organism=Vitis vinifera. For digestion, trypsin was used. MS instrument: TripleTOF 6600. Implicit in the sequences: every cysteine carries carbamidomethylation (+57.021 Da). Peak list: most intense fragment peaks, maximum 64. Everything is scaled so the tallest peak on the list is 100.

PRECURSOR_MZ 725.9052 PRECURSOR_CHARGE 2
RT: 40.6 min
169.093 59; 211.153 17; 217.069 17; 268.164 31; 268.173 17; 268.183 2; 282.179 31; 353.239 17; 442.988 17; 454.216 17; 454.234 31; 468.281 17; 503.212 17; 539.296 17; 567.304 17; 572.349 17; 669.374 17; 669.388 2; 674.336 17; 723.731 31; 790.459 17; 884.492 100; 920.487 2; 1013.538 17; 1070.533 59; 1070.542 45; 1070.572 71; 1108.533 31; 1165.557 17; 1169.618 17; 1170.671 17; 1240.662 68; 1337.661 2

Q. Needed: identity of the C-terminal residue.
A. Arginine, R.

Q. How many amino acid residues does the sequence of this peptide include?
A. Length: 15 residues.

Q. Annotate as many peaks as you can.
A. 674.336: y7 | 884.492: y9 | 1013.538: y10 | 1070.572: y11 | 1169.618: y12 | 1240.662: y13 | 669.374: y14^2+ | 282.179: b3 | 567.304: b6 | 169.093: internal PA | 268.164: internal PAV | 454.234: internal PAVGE | 468.281: internal PLGSL

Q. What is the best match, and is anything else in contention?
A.
1. LPAVGEPLGSLQGGR (99%)

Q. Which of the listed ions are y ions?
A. y7, y9, y10, y11, y12, y13 and y14.

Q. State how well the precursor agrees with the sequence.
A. Calculated m/z 725.9043 implies an error of +1.3 ppm.

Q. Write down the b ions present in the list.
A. b3 and b6.

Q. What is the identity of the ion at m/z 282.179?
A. The peak at m/z 282.179 is assigned to b3, which represents the first 3 residues (LPA), charge 1+.